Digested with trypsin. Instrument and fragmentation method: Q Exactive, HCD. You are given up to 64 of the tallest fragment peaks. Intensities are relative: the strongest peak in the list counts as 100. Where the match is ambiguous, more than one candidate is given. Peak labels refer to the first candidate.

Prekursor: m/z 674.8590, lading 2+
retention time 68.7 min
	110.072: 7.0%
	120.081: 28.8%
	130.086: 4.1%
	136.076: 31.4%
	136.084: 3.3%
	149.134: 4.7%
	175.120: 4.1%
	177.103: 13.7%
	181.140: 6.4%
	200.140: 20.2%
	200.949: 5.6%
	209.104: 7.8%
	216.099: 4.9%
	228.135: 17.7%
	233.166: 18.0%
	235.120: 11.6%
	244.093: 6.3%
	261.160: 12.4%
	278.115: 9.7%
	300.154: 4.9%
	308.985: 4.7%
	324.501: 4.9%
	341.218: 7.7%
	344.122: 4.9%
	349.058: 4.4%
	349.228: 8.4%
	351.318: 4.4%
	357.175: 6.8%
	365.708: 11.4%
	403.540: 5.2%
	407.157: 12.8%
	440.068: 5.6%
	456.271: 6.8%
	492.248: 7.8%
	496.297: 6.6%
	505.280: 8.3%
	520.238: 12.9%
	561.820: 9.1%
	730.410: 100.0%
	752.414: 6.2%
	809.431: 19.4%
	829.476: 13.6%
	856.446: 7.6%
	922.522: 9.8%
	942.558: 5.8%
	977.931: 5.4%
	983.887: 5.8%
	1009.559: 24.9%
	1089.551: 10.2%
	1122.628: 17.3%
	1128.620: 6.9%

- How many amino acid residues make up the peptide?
  12 residues in total.

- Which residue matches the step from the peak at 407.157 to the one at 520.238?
  Observed 113.081, residue mass 113.084, matched to leucine or isoleucine (L/I).

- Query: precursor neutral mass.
  Subtract 1.00728 from the m/z and multiply the result by 2: 1347.703 Da.

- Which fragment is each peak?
  y1 +R[Label:13C(6)] at 181.14, y3 +PA at 349.23, y4 +F at 496.30, y6 +PH at 730.41, y6^2+ at 365.71, y7 +V at 829.48, y8 +L at 942.56, y10 +GE at 1128.62, b3 +YGG at 278.12, b4 +E at 407.16, b5 +L at 520.24, a5 at 492.25, PH internal at 235.12, GGE internal at 244.09, GEL internal at 300.15, GGEL internal at 357.18, immonium H at 110.07, immonium F at 120.08, immonium Y at 136.08

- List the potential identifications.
  #1 YGGELVPHFPAR[Label:13C(6)] (prob. 99%)

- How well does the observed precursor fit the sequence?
  By calculation the m/z is 674.8588, which means an error of +0.3 ppm.